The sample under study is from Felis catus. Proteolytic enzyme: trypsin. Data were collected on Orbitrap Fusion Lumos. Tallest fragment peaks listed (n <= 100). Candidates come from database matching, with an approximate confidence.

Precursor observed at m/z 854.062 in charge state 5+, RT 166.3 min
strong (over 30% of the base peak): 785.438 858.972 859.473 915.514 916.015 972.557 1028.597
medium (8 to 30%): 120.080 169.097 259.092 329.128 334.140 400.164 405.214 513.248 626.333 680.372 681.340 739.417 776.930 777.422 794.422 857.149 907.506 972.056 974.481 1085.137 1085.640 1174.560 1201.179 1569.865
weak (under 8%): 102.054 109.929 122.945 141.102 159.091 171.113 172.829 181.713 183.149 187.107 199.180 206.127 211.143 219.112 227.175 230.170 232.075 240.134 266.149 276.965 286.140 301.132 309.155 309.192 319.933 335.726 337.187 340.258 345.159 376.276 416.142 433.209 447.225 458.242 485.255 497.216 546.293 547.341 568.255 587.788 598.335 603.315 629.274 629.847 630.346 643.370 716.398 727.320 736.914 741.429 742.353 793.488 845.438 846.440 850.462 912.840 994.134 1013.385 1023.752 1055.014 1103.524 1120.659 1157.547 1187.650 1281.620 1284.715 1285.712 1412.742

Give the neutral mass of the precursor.
4265.274 Da, which is the difference m/z − 1.00728 multiplied by 5.

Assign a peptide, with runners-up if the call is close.
FADVLGLEEEALGSVPAPAC(cam)ALLLLFPLTAQHENFRK(tmt) - 99%

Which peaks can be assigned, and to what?
  376.28 y1
  793.49 y4
  1187.65 y7
  629.85 y8++
  680.37 y9++
  736.91 y10++
  1569.87 y11
  785.44 y11++
  858.97 y12++
  915.51 y13++
  972.06 y14++
  1028.60 y15++
  1085.14 y16++
  1120.66 y17++
  1284.72 y20++
  912.84 y22+++
  219.11 b2
  334.14 b3
  433.21 b4
  546.29 b5
  603.32 b6
  716.40 b7
  845.44 b8
  974.48 b9
  1103.52 b10
  1174.56 b11
  776.93 y11-NH3++
  405.21 a4
  850.46 precursor-H2O^5
  141.10 int. PA-CO
  169.10 int. PA
  171.11 int. LG
  183.15 int. PL-CO
  187.11 int. SV
  199.18 int. LL-CO
  211.14 int. PL
  227.18 int. LL
  232.08 int. AC(cam)
  240.13 int. APA
  259.09 int. EE
  266.15 int. PAP
  286.14 int. ADV
  329.13 int. PAC(cam)
  337.19 int. PAPA
  340.26 int. LLL
  345.16 int. C(cam)AL
  400.16 int. APAC(cam)
  458.24 int. C(cam)ALL
  497.22 int. PAPAC(cam)
  513.25 int. PAC(cam)AL
  568.26 int. PAPAC(cam)A
  626.33 int. PAC(cam)ALL
  102.05 imm E
  120.08 imm F
  230.17 cleaved tag
  630.35 y8++ 13C
  846.44 b8 13C
  859.47 y12++ 13C
  916.02 y13++ 13C
  1085.64 y16++ 13C

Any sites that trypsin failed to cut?
1, namely after R36.

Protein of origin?
Ubiquitin carboxyl-terminal hydrolase (UCHL1, A0ABI7ZPN9), residues 152 to 188.